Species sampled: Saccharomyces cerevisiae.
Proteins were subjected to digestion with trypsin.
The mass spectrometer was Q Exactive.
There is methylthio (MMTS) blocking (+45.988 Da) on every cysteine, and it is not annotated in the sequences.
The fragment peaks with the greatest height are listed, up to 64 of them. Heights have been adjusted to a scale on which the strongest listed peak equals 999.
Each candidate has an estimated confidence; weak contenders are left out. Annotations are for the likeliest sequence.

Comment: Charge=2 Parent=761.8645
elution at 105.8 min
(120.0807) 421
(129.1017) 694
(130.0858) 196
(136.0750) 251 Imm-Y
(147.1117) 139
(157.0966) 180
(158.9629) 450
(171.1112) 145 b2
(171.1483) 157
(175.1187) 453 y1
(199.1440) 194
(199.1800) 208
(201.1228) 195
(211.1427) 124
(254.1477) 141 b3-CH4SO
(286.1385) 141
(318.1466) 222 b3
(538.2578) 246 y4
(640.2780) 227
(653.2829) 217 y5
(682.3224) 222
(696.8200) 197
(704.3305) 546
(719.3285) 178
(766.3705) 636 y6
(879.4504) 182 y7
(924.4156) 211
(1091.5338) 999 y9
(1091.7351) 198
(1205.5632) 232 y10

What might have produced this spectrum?
1. LGM(ox)NPDILDAYER (confidence 99%)

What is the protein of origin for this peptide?
3-isopropylmalate dehydratase (LEU1, P07264), residues 425 to 437.